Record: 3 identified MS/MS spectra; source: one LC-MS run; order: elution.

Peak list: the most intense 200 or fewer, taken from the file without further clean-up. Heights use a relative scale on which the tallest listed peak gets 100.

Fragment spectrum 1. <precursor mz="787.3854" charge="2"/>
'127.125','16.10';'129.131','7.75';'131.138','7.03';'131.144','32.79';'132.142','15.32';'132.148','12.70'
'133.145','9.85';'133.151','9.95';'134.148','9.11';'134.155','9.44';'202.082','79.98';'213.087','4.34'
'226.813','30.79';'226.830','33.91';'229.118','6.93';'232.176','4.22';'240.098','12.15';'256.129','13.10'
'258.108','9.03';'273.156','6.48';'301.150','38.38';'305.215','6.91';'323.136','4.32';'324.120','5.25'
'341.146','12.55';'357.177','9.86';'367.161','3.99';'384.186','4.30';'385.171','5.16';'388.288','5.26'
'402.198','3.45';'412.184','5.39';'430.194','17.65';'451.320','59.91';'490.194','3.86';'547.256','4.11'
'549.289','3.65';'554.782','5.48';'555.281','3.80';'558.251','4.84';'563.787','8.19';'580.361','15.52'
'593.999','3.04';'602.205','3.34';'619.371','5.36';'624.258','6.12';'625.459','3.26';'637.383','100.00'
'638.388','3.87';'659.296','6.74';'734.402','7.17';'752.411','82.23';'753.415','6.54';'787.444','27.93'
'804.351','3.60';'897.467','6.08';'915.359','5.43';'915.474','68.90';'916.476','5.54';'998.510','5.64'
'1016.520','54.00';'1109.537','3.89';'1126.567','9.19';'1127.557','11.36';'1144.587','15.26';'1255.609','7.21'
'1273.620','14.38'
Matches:
  SNVEQTYDGEK[TMTpro], high, 99%
Mass error: -1.9 ppm
Matched intensity: 80%
Bonds covered: 9 of 10
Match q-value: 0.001
Fragment annotation:
* 451.320 = y1
* 580.361 = y2
* 637.383 = y3
* 752.411 = y4
* 915.474 = y5
* 1016.520 = y6
* 1144.587 = y7
* 1273.620 = y8
* 202.082 = b2
* 301.150 = b3
* 430.194 = b4
* 558.251 = b5
* 659.296 = b6
* 619.371 = y3-H2O
* 734.402 = y4-H2O
* 897.467 = y5-H2O
* 998.510 = y6-H2O
* 1126.567 = y7-H2O
* 1127.557 = y7-NH3
* 563.787 = y7-H2O++
* 1255.609 = y8-H2O
* 412.184 = b4-H2O
* 804.351 = b7-H2O
* 273.156 = a3
* 402.198 = a4
* 229.118 = int VE
* 240.098 = int EQ-H2O
* 258.108 = int EQ
* 357.177 = int VEQ
* 305.215 = cleaved tag
* 127.125 = reporter
* 129.131 = reporter
* 131.138 = reporter
* 131.144 = reporter
* 132.142 = reporter
* 132.148 = reporter
* 133.145 = reporter
* 133.151 = reporter
* 134.148 = reporter
* 134.155 = reporter
* 638.388 = y3 iso1
* 753.415 = y4 iso1
* 916.476 = y5 iso1

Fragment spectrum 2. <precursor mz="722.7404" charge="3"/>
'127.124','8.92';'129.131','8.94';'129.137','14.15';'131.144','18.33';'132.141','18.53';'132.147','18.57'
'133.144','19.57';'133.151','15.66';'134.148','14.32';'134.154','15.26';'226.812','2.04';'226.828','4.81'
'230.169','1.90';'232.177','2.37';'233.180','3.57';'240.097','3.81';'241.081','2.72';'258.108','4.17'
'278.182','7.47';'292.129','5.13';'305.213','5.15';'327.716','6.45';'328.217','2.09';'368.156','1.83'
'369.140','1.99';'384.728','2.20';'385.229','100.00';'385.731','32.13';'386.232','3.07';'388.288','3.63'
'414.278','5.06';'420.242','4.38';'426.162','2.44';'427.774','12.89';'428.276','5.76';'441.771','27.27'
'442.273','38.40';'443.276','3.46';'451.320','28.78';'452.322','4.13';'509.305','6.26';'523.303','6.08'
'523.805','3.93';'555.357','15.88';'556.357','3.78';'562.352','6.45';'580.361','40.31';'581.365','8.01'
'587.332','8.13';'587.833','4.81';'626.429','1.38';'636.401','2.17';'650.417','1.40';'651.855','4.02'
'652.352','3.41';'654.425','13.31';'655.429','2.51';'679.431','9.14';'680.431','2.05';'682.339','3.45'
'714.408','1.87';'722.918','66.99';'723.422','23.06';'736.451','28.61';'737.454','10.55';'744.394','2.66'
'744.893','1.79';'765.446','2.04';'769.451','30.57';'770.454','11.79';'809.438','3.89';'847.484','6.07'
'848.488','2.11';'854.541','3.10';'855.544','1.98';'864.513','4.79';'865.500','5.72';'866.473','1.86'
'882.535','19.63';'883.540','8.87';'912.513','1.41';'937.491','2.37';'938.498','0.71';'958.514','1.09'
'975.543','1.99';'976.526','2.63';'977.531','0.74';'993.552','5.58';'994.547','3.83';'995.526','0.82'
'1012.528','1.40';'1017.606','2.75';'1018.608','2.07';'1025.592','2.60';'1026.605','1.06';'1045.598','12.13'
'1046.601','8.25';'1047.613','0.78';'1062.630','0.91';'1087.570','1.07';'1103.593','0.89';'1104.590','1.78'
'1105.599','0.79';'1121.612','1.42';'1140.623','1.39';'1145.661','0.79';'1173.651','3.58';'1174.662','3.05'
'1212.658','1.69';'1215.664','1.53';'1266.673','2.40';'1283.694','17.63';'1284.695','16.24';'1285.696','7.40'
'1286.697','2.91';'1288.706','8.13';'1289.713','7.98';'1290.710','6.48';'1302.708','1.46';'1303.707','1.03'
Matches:
  [TMTpro]-HLVDLYQQ[Deamidated]QGVEK[TMTpro], fairly high, 95%
Mass error: +0.7 ppm
Matched intensity: 74%
Bonds covered: 12 of 12
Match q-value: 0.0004
Fragment annotation:
* 451.320 = y1
* 580.361 = y2
* 679.431 = y3
* 736.451 = y4
* 864.513 = y5
* 993.552 = y6
* 1121.612 = y7
* 442.273 = b1
* 555.357 = b2
* 278.182 = b2++
* 654.425 = b3
* 327.716 = b3++
* 769.451 = b4
* 385.229 = b4++
* 882.535 = b5
* 441.771 = b5++
* 1045.598 = b6
* 523.303 = b6++
* 1173.651 = b7
* 587.332 = b7++
* 1302.708 = b8
* 651.855 = b8++
* 744.394 = b10++
* 562.352 = y2-H2O
* 847.484 = y5-NH3
* 975.543 = y6-H2O
* 976.526 = y6-NH3
* 1103.593 = y7-H2O
* 1104.590 = y7-NH3
* 1266.673 = y8-H2O
* 414.278 = a1
* 626.429 = a3
* 854.541 = a5
* 1017.606 = a6
* 1145.661 = a7
* 258.108 = int QQ[Deamidated]
* 292.129 = int YQ
* 305.213 = cleaved tag
* 127.124 = reporter
* 129.131 = reporter
* 129.137 = reporter
* 131.144 = reporter
* 132.141 = reporter
* 132.147 = reporter
* 133.144 = reporter
* 133.151 = reporter
* 134.148 = reporter
* 134.154 = reporter
* 328.217 = b3++ iso1
* 385.731 = b4++ iso1
* 386.232 = b4++ iso2
* 443.276 = b1 iso1
* 452.322 = y1 iso1
* 523.805 = b6++ iso1
* 556.357 = b2 iso1
* 581.365 = y2 iso1
* 587.833 = b7++ iso1
* 652.352 = b8++ iso1
* 655.429 = b3 iso1
* 680.431 = y3 iso1
* 737.454 = y4 iso1
* 744.893 = b10++ iso1
* 770.454 = b4 iso1
* 848.488 = y5-NH3 iso1
* 855.544 = a5 iso1
* 883.540 = b5 iso1
* 977.531 = y6-NH3 iso1
* 994.547 = y6 iso1
* 1018.608 = a6 iso1
* 1046.601 = b6 iso1
* 1047.613 = b6 iso2
* 1105.599 = y7-NH3 iso1
* 1174.662 = b7 iso1
* 1303.707 = b8 iso1

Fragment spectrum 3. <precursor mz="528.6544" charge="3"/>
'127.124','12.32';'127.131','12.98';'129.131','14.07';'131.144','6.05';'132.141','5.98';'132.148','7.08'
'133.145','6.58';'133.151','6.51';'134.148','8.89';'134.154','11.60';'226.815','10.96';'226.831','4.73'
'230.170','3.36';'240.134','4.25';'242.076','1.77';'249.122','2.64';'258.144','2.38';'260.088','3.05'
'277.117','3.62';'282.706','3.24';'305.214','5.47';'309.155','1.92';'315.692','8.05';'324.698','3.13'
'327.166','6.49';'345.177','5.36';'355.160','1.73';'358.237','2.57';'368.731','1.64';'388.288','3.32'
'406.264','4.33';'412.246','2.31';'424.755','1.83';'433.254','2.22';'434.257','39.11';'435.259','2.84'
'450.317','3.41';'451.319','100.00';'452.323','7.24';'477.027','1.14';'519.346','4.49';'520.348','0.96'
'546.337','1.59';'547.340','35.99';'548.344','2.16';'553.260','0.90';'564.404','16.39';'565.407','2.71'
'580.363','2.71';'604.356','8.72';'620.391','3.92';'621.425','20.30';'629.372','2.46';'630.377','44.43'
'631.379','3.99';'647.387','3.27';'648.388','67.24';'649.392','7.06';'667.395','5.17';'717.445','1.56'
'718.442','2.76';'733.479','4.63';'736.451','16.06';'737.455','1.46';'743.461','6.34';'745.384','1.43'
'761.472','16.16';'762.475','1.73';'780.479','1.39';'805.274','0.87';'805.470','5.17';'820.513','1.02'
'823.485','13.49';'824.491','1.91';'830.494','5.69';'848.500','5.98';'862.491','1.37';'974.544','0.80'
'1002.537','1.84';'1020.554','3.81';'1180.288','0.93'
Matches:
  [TMTpro]-EITLSN[Deamidated]GLK[TMTpro], high, 99%
Mass error: -0.9 ppm
Matched intensity: 84%
Bonds covered: 8 of 8
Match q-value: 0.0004
Fragment annotation:
* 451.319 = y1
* 564.404 = y2
* 282.706 = y2++
* 621.425 = y3
* 736.451 = y4
* 368.731 = y4++
* 823.485 = y5
* 412.246 = y5++
* 434.257 = b1
* 547.340 = b2
* 648.388 = b3
* 761.472 = b4
* 848.500 = b5
* 1020.554 = b7
* 718.442 = y4-H2O
* 805.470 = y5-H2O
* 630.377 = b3-H2O
* 743.461 = b4-H2O
* 830.494 = b5-H2O
* 1002.537 = b7-H2O
* 406.264 = a1
* 519.346 = a2
* 620.391 = a3
* 733.479 = a4
* 820.513 = a5
* 242.076 = int SN[Deamidated]G-H2O
* 260.088 = int SN[Deamidated]G
* 305.214 = cleaved tag
* 127.124 = reporter
* 127.131 = reporter
* 129.131 = reporter
* 131.144 = reporter
* 132.141 = reporter
* 132.148 = reporter
* 133.145 = reporter
* 133.151 = reporter
* 134.148 = reporter
* 134.154 = reporter
* 435.259 = b1 iso1
* 452.323 = y1 iso1
* 520.348 = a2 iso1
* 548.344 = b2 iso1
* 565.407 = y2 iso1
* 631.379 = b3-H2O iso1
* 649.392 = b3 iso1
* 737.455 = y4 iso1
* 762.475 = b4 iso1
* 824.491 = y5 iso1

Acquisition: Proteins were proteolysed with trypsin. The instrument was Orbitrap Fusion Lumos.